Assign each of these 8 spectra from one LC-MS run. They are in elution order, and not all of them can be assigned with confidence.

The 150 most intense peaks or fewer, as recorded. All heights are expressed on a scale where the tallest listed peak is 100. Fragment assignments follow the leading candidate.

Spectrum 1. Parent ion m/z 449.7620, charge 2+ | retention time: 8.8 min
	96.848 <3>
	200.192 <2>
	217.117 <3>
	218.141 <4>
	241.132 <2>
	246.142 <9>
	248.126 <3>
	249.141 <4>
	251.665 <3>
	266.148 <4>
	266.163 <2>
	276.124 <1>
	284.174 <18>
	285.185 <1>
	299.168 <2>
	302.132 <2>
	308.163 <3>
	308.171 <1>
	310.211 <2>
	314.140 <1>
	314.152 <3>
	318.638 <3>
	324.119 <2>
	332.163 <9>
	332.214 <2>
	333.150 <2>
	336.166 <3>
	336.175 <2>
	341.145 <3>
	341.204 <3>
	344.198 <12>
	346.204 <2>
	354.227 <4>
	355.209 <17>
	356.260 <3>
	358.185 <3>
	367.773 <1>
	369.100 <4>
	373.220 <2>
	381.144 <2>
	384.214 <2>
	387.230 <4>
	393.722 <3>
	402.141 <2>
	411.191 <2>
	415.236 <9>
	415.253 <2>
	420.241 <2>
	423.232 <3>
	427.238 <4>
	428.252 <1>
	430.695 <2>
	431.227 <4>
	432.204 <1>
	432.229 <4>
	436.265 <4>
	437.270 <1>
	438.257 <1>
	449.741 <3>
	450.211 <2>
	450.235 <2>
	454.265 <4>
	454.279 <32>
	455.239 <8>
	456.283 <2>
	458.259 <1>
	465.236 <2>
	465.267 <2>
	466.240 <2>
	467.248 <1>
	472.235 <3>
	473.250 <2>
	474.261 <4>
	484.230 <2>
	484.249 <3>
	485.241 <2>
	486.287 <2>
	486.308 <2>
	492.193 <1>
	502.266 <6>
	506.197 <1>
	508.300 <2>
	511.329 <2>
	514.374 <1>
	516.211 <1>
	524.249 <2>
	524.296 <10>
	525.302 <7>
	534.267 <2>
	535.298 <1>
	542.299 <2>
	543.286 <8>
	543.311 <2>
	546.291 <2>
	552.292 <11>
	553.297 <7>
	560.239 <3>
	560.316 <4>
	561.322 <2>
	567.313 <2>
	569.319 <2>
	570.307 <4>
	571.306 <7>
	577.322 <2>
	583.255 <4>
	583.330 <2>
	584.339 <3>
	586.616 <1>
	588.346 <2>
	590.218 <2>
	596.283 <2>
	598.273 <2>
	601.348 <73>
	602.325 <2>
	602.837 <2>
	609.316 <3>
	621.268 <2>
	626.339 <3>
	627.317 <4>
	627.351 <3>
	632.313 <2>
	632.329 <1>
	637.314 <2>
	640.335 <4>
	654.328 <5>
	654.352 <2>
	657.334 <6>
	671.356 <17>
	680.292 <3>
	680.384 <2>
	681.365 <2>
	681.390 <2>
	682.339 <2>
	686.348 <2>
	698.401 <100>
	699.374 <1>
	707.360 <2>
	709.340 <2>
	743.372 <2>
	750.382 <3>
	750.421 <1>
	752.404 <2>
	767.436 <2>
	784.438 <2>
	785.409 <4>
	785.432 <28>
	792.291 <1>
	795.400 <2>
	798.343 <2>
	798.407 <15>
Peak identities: 284.174 (y2); 355.209 (y3); 454.279 (y4); 601.348 (y5); 698.401 (y6); 785.432 (y7); 752.404 (b7); 266.163 (y2-H2O); 436.265 (y4-H2O); 384.214 (y7-H2O++); 427.238 (b4-H2O); 308.171 (int(VAH)); 314.152 (int(SPF-H2O)); 332.163 (int(SPF)); 344.198 (int(PFV)); 415.236 (int(PFVA)); 455.239 (int(FVAH)); 552.292 (int(PFVAH)); 437.270 (y4-H2O M+1); 553.297 (int(PFVAH) M+1)
Match: ISPFVAHK (confidence 99%)
Modifications: none
Precursor mass error: +2.5 ppm
Explained intensity: 48%

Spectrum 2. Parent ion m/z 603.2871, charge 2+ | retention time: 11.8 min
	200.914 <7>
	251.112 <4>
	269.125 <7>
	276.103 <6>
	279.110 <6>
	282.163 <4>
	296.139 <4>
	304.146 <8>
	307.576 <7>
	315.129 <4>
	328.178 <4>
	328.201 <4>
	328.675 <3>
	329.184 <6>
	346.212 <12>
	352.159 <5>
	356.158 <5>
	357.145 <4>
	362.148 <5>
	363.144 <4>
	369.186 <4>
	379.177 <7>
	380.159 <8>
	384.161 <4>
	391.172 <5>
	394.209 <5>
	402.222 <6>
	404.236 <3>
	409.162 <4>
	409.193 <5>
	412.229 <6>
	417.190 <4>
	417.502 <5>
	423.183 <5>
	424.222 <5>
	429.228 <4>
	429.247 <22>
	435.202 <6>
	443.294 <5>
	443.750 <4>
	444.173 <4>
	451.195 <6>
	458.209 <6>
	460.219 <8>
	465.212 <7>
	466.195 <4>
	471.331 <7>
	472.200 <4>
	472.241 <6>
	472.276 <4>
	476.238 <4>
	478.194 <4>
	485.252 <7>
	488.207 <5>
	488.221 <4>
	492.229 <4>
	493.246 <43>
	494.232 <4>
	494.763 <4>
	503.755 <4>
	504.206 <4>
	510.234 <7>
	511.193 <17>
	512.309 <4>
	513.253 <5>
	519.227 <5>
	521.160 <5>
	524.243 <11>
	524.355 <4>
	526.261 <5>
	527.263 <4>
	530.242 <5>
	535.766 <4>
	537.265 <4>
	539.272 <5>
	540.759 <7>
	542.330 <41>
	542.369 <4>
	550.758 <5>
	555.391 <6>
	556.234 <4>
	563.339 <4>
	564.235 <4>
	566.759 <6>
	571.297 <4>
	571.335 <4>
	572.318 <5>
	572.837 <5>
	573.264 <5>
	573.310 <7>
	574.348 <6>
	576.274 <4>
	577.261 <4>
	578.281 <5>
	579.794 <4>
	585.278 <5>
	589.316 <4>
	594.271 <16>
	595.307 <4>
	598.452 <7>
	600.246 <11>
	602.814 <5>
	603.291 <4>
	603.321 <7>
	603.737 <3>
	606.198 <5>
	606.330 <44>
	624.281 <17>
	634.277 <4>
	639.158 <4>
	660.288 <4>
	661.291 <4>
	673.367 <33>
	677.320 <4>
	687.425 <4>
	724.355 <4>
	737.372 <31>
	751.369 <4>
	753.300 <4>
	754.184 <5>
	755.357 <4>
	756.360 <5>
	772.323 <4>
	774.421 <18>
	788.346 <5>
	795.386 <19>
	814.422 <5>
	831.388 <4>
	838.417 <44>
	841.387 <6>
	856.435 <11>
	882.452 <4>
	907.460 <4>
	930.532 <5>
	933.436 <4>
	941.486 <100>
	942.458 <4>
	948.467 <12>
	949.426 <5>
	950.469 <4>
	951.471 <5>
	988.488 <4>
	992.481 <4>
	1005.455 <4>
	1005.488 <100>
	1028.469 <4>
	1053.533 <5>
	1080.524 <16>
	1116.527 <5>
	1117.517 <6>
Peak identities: 346.212 (y3); 493.246 (y4); 606.330 (y5); 737.372 (y6); 369.186 (y6++); 838.417 (y7); 600.246 (b6); 328.201 (y3-H2O); 329.184 (y3-NH3); 429.247 (y4-CH4SO); 542.330 (y5-CH4SO); 774.421 (y7-CH4SO); 948.467 (y8-H2O); 1005.488 (y9-H2O); 1116.527 (y10-H2O); 451.195 (b5-H2O); 603.291 (parent++)
Match: AE[Dehydrated]GQTMLM[Oxidation]QAK (confidence 25%); or AEGQT[Dehydrated]MLM[Oxidation]QAK (confidence 5%)

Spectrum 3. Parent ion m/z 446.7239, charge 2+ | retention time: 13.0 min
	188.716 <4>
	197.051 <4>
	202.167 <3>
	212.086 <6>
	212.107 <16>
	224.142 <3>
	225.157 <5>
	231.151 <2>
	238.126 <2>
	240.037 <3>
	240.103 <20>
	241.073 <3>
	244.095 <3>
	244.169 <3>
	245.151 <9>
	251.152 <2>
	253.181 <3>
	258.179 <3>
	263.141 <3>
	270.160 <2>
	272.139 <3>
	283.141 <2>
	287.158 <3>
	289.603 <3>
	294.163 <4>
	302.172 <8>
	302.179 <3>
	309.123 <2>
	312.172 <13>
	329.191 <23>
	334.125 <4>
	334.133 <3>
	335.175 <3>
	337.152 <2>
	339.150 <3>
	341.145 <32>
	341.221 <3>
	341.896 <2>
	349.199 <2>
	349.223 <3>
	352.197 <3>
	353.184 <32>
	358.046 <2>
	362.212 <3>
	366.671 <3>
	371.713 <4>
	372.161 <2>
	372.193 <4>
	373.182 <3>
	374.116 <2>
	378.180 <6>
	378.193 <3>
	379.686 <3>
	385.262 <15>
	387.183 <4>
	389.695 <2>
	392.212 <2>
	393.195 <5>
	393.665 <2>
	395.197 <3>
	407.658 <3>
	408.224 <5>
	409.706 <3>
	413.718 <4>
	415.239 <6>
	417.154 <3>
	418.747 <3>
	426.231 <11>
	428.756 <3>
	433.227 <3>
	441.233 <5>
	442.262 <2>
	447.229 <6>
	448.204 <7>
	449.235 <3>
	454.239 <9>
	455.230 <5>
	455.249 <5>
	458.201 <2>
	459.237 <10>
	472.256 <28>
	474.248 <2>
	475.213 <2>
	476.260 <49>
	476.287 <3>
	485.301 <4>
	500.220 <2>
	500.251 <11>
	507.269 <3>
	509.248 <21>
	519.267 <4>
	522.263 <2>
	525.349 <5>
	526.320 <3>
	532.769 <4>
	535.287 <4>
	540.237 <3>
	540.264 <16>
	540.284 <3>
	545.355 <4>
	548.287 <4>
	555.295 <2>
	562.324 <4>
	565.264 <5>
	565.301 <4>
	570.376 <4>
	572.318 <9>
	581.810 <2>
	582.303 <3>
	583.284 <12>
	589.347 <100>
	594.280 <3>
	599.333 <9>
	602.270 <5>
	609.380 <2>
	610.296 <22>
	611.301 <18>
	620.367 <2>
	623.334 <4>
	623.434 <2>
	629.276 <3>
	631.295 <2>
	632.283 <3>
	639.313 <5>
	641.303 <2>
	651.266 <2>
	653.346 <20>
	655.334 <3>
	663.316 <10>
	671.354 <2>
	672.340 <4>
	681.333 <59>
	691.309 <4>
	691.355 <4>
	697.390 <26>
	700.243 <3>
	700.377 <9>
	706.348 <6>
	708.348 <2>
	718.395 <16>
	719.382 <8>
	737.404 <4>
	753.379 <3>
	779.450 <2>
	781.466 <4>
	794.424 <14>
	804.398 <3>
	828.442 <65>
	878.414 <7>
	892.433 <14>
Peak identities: no ion series assigned
Match: no confident match

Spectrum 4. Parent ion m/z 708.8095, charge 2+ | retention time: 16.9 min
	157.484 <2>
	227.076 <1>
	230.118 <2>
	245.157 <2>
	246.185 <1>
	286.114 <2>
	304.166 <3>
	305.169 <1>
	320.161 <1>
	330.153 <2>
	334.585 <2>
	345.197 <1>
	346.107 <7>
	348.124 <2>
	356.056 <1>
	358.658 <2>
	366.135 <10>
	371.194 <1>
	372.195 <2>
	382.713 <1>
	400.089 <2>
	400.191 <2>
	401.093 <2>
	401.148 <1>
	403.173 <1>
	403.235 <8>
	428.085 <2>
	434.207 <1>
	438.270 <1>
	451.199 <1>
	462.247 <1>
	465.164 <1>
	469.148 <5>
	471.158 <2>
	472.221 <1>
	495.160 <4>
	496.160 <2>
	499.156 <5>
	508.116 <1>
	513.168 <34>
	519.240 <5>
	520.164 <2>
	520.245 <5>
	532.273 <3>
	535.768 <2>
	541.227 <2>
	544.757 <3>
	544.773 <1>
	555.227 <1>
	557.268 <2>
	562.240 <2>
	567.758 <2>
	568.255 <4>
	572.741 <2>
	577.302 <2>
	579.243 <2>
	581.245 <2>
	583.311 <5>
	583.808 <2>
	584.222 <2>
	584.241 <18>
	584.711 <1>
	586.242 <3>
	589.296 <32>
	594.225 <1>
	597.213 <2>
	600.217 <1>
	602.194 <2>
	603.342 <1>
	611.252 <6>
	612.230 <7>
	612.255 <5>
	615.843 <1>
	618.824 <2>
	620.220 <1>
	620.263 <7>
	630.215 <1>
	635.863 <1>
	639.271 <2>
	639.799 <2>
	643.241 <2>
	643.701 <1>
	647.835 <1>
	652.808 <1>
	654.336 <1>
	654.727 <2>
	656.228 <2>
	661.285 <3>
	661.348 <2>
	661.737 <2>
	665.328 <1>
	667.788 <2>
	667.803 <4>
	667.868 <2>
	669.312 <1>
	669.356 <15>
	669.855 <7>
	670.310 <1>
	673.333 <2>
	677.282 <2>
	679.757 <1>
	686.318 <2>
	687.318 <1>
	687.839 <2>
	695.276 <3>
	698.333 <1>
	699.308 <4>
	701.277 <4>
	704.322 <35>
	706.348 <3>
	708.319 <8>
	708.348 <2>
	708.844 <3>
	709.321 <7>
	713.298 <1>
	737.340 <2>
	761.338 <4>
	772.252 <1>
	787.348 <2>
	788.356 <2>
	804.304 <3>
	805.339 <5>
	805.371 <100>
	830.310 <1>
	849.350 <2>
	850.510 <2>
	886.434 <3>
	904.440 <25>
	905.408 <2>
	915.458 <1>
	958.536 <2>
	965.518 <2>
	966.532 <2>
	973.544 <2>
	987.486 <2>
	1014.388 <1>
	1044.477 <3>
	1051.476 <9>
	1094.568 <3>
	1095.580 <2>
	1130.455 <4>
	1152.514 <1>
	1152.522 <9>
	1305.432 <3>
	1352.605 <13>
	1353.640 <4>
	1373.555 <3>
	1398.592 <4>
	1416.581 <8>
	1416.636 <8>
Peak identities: 304.166 (y2); 403.235 (y3); 532.273 (y4); 589.296 (y5); 704.322 (y6); 805.371 (y7); 904.440 (y8); 1051.476 (y9); 1152.522 (y10); 366.135 (b3); 513.168 (b4); 1014.388 (b9); 686.318 (y6-H2O); 886.434 (y8-H2O); 567.758 (y10-H2O++); 568.255 (y10-NH3++); 348.124 (b3-H2O); 495.160 (b4-H2O); 594.225 (b5-H2O); 695.276 (b6-H2O); 499.156 (int(C[Trioxidation]TM[Oxidation]V)); 305.169 (y2 M+1); 496.160 (b4-H2O M+1); 687.318 (y6-H2O M+1)
Match: LC[Trioxidation]TM[Oxidation]VTDGEVER (confidence 90%)
Modifications: trioxidation on C2 and oxidation on M4
Precursor mass error: +9.6 ppm
Explained intensity: 47%

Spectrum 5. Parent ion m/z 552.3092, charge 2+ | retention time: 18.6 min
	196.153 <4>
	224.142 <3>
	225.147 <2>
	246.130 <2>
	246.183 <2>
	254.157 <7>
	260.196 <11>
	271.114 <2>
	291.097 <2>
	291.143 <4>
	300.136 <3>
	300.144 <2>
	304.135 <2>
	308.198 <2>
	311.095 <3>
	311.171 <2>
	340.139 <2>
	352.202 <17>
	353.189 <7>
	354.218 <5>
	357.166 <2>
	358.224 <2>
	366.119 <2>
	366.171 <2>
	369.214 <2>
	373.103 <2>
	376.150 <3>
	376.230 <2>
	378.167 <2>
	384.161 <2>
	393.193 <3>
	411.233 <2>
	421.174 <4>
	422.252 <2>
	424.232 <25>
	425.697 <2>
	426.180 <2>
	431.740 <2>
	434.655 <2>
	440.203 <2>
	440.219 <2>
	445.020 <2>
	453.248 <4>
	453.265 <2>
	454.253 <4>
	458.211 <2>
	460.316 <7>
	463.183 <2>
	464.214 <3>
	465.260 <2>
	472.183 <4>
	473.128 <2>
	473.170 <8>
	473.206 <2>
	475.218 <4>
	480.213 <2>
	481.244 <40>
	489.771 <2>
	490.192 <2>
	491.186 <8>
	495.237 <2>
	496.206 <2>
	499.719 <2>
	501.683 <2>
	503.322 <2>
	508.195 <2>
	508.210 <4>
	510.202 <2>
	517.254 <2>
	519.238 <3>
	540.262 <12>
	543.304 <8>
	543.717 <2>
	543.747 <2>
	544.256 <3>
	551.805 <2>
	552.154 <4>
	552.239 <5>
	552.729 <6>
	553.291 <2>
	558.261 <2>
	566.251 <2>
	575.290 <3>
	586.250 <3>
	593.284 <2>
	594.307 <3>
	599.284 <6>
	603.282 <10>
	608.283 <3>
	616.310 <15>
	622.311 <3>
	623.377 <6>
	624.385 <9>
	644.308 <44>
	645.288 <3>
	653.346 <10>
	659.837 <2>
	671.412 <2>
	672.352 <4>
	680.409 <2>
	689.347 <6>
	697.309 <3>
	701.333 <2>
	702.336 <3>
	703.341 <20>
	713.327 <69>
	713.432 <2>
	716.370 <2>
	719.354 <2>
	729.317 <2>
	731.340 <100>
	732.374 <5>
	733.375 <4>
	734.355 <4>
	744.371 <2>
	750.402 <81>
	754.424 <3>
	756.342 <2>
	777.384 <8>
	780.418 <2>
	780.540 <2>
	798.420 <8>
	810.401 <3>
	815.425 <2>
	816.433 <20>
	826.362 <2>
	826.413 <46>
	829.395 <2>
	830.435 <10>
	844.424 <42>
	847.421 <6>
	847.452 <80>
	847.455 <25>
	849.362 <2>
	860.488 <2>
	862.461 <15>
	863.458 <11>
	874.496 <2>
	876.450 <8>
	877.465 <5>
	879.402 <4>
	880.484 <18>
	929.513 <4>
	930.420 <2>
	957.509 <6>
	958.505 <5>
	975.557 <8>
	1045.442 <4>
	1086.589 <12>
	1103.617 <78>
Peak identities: 260.196 (y2); 460.316 (y4); 623.377 (y5); 862.461 (y7); 431.740 (y7++); 975.557 (y8); 481.244 (b4); 644.308 (b5); 731.340 (b6); 844.424 (b7); 957.509 (b8); 224.142 (b2-H2O); 352.202 (b3-H2O); 353.189 (b3-NH3); 464.214 (b4-NH3); 713.327 (b6-H2O); 826.413 (b7-H2O); 453.248 (a4); 616.310 (a5); 703.341 (a6); 816.433 (a7); 929.513 (a8); 543.304 (parent-H2O++); 1103.617 (parent); 475.218 (int(E[Dehydrated]YSI)); 490.192 (int(QE[Dehydrated]YS)); 863.458 (y7 M+1); 958.505 (b8 M+1)
Match: QLQE[Dehydrated]YSIIK (confidence 65%); or GAKPPIFMSR (confidence 15%)

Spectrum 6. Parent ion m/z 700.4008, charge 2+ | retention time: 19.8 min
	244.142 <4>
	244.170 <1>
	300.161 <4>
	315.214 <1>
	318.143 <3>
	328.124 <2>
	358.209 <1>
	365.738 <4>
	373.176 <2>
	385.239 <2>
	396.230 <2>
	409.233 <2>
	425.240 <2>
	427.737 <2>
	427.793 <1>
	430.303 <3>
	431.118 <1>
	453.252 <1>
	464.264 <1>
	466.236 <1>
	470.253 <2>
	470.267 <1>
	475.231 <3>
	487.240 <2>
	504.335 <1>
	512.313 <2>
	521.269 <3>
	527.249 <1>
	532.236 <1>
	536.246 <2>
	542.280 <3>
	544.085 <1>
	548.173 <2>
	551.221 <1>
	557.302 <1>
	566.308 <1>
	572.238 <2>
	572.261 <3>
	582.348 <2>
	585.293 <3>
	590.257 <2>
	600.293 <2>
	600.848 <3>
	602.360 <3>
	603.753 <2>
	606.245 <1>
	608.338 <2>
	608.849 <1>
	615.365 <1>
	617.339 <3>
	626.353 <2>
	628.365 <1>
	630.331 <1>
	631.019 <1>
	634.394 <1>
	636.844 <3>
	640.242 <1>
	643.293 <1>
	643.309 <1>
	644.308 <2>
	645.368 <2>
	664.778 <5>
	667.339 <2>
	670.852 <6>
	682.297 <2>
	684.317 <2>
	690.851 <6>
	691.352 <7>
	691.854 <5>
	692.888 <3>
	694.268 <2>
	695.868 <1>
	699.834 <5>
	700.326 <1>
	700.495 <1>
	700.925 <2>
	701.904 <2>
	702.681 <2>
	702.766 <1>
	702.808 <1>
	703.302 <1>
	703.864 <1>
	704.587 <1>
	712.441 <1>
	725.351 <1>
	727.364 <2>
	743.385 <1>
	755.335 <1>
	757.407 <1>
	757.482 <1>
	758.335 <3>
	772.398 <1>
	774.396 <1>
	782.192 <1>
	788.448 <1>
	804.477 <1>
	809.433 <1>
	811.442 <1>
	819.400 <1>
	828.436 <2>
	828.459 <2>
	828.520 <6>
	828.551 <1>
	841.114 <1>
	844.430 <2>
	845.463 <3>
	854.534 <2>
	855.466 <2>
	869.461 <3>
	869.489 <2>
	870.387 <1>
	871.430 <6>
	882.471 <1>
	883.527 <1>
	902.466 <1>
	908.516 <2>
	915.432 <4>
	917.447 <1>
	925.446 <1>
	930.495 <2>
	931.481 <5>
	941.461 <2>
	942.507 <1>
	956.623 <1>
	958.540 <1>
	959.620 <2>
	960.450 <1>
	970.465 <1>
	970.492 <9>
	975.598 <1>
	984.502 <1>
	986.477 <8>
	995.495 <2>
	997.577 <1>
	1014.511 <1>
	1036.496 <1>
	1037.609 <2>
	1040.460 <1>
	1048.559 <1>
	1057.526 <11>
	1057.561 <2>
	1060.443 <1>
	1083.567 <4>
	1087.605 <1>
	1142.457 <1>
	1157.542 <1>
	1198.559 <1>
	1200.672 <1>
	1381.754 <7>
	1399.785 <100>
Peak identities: 430.303 (y4); 757.482 (y7); 828.520 (y8); 956.623 (y9); 1200.672 (y11); 600.848 (y11++); 572.261 (b5); 643.309 (b6); 758.335 (b7); 871.430 (b8); 970.492 (b9); 1083.567 (b10); 542.280 (b10++); 1399.785 (parent)
Match: AQDEKADLVILGK (confidence 35%)

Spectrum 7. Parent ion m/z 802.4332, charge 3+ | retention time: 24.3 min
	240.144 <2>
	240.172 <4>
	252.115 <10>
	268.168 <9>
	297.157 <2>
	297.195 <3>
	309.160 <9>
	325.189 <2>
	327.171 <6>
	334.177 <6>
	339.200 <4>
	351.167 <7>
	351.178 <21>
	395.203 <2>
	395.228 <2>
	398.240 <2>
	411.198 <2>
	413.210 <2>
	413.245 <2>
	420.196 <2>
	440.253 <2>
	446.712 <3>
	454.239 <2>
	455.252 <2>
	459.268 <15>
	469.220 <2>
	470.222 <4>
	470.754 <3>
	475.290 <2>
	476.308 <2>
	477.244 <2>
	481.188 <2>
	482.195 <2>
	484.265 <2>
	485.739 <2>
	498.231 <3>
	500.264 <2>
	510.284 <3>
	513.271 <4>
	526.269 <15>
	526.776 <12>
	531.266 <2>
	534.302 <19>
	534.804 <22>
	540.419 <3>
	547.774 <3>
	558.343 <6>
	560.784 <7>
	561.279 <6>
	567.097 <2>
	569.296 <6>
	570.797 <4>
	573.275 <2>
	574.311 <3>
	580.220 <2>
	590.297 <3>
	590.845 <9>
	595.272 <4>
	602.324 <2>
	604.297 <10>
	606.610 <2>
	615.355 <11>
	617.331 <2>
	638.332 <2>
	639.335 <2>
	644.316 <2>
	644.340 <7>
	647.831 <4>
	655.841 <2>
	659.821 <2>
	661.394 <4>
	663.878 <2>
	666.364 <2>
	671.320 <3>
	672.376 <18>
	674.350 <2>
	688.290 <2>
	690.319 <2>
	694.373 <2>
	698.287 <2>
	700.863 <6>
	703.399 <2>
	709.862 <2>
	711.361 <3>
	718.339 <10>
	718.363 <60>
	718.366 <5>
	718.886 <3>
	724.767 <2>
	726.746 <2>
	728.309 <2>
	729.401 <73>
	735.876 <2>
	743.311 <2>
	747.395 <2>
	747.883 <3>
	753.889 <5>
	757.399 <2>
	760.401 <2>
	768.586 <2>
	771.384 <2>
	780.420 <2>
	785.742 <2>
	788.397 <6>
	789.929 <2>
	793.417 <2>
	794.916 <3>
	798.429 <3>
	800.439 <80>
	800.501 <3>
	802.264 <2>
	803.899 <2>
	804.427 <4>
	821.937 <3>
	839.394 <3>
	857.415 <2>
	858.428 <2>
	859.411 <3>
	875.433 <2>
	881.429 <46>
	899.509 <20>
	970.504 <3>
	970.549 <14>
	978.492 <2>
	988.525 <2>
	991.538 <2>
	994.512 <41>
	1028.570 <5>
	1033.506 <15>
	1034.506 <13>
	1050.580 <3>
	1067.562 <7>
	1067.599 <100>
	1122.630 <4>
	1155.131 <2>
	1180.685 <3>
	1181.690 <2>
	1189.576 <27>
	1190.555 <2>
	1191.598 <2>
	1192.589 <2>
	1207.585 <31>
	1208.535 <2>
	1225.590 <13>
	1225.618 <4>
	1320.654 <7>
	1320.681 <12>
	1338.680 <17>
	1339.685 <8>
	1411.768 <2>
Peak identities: 672.376 (y8); 729.401 (y9); 800.439 (y10); 899.509 (y11); 970.549 (y12); 1067.599 (y13); 534.302 (y13++); 1180.685 (y14); 590.845 (y14++); 1411.768 (y17); 351.178 (b3); 718.363 (b7); 881.429 (b8); 994.512 (b9); 526.269 (b10++); 1225.590 (b12); 1338.680 (b13); 718.366 (b14++); 753.889 (b15++); 1050.580 (y13-NH3); 573.275 (b6-NH3); 560.784 (b11-H2O++); 1207.585 (b12-H2O); 604.297 (b12-H2O++); 1320.681 (b13-H2O); 709.862 (b14-NH3++); 794.916 (b16-NH3++); 268.168 (int(VPA)); 334.177 (int(YLG)); 644.340 (int(PAAQYL)); 526.776 (b10++ M+1); 534.804 (y13++ M+1); 1181.690 (y14 M+1); 1339.685 (b13 M+1)
Match: NHVPAAQYLGSSLPAVAGAGAAVGGR[Methyl] (confidence 25%)

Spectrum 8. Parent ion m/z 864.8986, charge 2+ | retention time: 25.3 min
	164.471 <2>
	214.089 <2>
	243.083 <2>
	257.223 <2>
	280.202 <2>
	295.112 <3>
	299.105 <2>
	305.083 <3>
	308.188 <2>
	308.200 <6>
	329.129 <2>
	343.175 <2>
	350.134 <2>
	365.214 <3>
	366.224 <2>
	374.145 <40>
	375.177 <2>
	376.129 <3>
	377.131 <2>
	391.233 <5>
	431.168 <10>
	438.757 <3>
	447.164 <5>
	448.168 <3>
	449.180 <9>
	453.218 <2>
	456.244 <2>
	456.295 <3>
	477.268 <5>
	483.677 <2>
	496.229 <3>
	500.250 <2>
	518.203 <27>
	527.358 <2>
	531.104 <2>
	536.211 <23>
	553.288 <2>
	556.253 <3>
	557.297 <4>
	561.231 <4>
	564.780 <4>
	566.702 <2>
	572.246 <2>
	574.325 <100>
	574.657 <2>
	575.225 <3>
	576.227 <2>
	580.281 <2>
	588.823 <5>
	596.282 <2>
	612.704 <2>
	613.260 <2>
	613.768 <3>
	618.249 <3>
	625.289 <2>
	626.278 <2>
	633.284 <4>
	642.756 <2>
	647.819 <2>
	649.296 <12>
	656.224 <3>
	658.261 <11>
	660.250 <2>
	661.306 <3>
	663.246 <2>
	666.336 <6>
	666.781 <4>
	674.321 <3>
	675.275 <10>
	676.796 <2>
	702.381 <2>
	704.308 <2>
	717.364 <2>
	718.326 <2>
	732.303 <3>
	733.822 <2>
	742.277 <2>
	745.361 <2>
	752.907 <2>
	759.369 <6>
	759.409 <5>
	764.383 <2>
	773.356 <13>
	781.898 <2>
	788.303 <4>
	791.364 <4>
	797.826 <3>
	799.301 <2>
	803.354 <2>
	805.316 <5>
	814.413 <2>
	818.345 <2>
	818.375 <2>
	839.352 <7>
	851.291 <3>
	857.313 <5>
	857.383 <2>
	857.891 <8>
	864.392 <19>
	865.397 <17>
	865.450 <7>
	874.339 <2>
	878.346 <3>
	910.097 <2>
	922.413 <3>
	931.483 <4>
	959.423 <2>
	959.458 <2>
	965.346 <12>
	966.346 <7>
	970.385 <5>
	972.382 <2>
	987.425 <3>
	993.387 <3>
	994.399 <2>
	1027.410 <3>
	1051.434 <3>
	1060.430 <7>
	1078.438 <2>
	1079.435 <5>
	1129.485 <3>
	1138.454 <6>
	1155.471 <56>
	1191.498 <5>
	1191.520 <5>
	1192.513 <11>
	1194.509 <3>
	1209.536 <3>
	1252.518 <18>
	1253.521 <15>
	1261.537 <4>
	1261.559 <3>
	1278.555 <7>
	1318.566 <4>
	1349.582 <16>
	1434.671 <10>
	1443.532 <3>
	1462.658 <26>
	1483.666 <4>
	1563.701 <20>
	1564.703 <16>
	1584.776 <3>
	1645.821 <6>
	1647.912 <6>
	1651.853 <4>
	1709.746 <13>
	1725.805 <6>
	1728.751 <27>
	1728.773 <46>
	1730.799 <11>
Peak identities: 477.268 (y4); 574.325 (y5); 702.381 (y6); 759.409 (y7); 839.352 (b8); 970.385 (b9); 1027.410 (b10); 1155.471 (b11); 1252.518 (b12); 1349.582 (b13); 1462.658 (b14); 1563.701 (b15); 453.218 (b5-H2O); 1138.454 (b11-NH3); 618.249 (b12-NH3++); 666.781 (b13-NH3++); 773.356 (b15-H2O++); 1434.671 (a14); 308.200 (int(PPI)); 1253.521 (b12 M+1); 1564.703 (b15 M+1)
Match: ANIGDC[Carbamidomethyl]HAMGQPPITF (confidence 99%)
Modifications: carbamidomethylation on C6
Precursor mass error: +3.9 ppm
Explained intensity: 35%
Cleavage: one end was not made by the enzyme

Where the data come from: The protease used was trypsin. The data come from timsTOF Pro.